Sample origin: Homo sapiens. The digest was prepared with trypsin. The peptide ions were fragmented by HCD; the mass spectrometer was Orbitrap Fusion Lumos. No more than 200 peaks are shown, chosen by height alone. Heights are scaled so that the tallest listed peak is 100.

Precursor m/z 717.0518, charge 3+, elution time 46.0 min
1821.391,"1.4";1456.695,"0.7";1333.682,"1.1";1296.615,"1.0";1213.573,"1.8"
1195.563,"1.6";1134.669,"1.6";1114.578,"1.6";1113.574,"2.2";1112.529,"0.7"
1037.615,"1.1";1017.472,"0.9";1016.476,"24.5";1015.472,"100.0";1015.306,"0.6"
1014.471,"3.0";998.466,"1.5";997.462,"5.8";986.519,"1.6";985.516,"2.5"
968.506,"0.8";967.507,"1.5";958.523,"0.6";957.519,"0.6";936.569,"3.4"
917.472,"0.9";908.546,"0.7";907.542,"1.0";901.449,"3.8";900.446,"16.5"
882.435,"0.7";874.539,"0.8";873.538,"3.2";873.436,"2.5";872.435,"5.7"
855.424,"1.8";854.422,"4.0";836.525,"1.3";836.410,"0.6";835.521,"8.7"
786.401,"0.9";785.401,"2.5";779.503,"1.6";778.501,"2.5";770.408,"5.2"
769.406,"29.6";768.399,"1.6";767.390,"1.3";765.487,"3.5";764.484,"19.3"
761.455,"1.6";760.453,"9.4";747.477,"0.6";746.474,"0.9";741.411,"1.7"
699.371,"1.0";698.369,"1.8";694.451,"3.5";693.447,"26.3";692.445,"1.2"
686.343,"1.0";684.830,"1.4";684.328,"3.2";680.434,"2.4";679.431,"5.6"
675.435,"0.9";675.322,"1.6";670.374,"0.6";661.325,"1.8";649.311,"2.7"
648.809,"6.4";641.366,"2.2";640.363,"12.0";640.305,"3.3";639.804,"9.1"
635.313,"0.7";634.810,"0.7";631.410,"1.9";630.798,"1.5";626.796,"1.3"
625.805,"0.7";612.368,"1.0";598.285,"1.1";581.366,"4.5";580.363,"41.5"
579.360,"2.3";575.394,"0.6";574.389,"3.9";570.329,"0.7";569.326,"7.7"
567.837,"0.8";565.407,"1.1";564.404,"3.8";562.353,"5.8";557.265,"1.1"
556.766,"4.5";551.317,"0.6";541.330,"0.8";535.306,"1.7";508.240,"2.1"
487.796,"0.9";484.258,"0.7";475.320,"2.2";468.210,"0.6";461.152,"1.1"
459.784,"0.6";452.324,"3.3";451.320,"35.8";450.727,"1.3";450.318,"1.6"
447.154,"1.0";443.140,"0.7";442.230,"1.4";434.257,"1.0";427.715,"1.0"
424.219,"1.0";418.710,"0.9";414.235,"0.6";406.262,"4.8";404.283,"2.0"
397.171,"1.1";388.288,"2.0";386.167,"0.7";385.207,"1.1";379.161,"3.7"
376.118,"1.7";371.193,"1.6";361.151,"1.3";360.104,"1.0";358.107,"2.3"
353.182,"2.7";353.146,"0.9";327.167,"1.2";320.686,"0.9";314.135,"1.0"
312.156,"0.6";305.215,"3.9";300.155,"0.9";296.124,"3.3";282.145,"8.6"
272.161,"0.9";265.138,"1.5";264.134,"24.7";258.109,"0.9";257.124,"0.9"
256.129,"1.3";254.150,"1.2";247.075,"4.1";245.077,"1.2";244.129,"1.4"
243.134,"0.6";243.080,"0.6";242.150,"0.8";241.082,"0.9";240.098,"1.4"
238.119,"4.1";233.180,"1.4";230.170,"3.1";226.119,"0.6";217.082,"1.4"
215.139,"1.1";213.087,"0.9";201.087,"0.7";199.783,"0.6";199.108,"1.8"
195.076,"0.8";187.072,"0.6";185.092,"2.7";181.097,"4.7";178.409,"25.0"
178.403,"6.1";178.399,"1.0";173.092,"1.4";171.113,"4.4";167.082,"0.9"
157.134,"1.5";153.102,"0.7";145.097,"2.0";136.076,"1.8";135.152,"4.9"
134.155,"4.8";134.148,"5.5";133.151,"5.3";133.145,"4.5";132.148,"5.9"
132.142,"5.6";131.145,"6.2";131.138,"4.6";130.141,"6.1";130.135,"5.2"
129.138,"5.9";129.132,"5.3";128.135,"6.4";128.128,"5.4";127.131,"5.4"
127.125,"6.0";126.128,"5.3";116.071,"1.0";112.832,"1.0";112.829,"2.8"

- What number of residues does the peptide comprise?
  It contains 14 residues.

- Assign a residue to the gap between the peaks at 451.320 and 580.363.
  The gap comes to 129.043. The residue that fits is glutamate (E), residue mass 129.043.

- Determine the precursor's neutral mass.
  That works out to 2148.134 Da: (m/z − 1.00728) × 3.

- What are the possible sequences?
  (+304.21)-TYAEMDPTTAALEK(+304.21) (confidence 99%)

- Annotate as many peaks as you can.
  m/z 126.128: reporter ion
m/z 127.125: reporter ion
m/z 127.131: reporter ion
m/z 128.128: reporter ion
m/z 128.135: reporter ion
m/z 129.132: reporter ion
m/z 129.138: reporter ion
m/z 130.135: reporter ion
m/z 130.141: reporter ion
m/z 131.138: reporter ion
m/z 131.145: reporter ion
m/z 132.142: reporter ion
m/z 132.148: reporter ion
m/z 133.145: reporter ion
m/z 133.151: reporter ion
m/z 134.148: reporter ion
m/z 134.155: reporter ion
m/z 135.152: reporter ion
m/z 136.076: imm. Y
m/z 145.097: TA-CO internal
m/z 171.113: PT-CO internal
m/z 173.092: TA internal
m/z 181.097: PT-H2O internal
m/z 185.092: DP-CO internal
m/z 199.108: PT internal
m/z 201.087: AE internal
m/z 213.087: DP internal
m/z 215.139: LE-CO internal
m/z 226.119: TAA-H2O internal
m/z 243.134: LE internal
m/z 244.129: TAA internal
m/z 247.075: MD internal
m/z 282.145: PTT-H2O internal
m/z 296.124: DPT-H2O internal
m/z 300.155: PTT internal
m/z 305.215: tag ion
m/z 314.135: DPT internal
m/z 358.107: EMD-H2O internal
m/z 371.193: PTTA internal
m/z 376.118: EMD internal
m/z 385.207: AALE internal
m/z 406.262: b1
m/z 442.230: PTTAA internal
m/z 447.154: AEMD internal
m/z 451.320: y1
m/z 452.324: y1 iso1
m/z 459.784: y6-H2O++
m/z 541.330: a2
m/z 551.317: b2-H2O
m/z 562.353: y2-H2O
m/z 567.837: y8++
m/z 569.326: b2
m/z 570.329: b2 iso1
m/z 580.363: y2
m/z 581.366: y2 iso1
m/z 612.368: a3
m/z 640.363: b3
m/z 641.366: b3 iso1
m/z 675.435: y3-H2O
m/z 693.447: y3
m/z 694.451: y3 iso1
m/z 741.411: a4
m/z 746.474: y4-H2O
m/z 747.477: y4-H2O iso1
m/z 764.484: y4
m/z 765.487: y4 iso1
m/z 769.406: b4
m/z 770.408: b4 iso1
m/z 835.521: y5
m/z 836.525: y5 iso1
m/z 882.435: b5-H2O
m/z 900.446: b5
m/z 901.449: b5 iso1
m/z 936.569: y6
m/z 997.462: b6-H2O
m/z 998.466: b6-H2O iso1
m/z 1015.472: b6
m/z 1016.476: b6 iso1
m/z 1017.472: b6 iso2
m/z 1037.615: y7
m/z 1112.529: b7
m/z 1134.669: y8
m/z 1195.563: b8-H2O
m/z 1213.573: b8
m/z 1296.615: b9-H2O
m/z 1456.695: b11

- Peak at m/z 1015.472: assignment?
  m/z 1015.472 corresponds to b6, i.e. the first 6 residues (TYAEMD), charge 1+.